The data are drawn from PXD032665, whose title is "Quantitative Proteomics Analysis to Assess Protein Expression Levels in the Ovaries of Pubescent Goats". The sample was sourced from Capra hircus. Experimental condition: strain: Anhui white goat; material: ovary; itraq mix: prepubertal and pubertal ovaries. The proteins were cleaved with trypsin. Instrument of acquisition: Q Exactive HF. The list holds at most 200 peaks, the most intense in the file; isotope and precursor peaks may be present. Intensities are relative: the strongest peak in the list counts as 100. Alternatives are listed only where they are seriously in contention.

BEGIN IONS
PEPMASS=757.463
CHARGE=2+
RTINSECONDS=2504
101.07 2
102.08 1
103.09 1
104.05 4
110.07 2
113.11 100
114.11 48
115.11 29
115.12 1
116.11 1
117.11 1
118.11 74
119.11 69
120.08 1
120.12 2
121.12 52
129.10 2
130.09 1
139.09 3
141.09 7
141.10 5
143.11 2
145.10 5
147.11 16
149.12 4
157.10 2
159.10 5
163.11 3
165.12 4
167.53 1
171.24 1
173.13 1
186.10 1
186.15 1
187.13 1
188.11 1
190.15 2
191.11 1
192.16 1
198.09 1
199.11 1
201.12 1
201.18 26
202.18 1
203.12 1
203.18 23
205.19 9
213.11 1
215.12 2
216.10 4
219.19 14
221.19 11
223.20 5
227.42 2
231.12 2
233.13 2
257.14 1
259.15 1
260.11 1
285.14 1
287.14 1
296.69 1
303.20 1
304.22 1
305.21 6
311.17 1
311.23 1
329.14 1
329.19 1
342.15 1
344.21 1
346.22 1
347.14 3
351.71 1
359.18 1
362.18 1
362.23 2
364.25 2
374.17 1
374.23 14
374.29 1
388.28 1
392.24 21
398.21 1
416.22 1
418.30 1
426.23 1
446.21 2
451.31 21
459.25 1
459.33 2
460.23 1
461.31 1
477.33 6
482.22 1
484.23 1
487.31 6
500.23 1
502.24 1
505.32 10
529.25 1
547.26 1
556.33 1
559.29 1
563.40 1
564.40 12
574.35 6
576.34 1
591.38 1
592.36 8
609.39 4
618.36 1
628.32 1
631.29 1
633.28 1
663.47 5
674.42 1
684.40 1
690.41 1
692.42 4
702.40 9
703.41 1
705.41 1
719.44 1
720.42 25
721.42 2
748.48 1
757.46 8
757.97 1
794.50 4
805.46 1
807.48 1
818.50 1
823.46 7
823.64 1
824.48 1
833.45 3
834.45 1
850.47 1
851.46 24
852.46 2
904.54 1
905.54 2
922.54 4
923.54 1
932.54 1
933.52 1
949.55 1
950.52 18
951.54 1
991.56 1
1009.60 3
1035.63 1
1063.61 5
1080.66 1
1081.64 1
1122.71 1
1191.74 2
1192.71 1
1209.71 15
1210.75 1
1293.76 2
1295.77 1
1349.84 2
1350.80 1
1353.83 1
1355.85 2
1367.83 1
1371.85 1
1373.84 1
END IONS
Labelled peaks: 451.31 y1, 564.40 y2, 663.47 y3, 794.50 y4, 1009.60 y6, 392.24 b1, 505.32 b2, 592.36 b3, 720.42 b4, 851.46 b5, 950.52 b6, 1063.61 b7, 905.54 y5-NH3, 487.31 b2-H2O, 574.35 b3-H2O, 702.40 b4-H2O, 833.45 b5-H2O, 364.25 a1, 477.33 a2, 692.42 a4, 823.46 a5, 757.46 precursor²⁺, 201.12 internal-LS, 216.10 internal-SQ, 260.11 internal-QM, 347.14 internal-SQM, 101.07 imm(Q), 104.05 imm(M), 305.21 tag ion, 113.11 reporter ion, 114.11 reporter ion, 115.11 reporter ion, 115.12 reporter ion, 116.11 reporter ion, 117.11 reporter ion, 118.11 reporter ion, 119.11 reporter ion, 120.12 reporter ion, 121.12 reporter ion, 703.41 b4-H2O+i, 721.42 b4+i, 834.45 b5-H2O+i, 852.46 b5+i, 951.54 b6+i
Match: [iTRAQ8plex]-SLSQMVLK[iTRAQ8plex] - 99%
Modifications: an iTRAQ 8-plex tag on the N-terminus and an iTRAQ 8-plex tag on K8 | Elemental formula: C53[13C]14H120N16[15N]2O18S | Calculated mass: 1512.9159 Da | Stretches of unproven order: none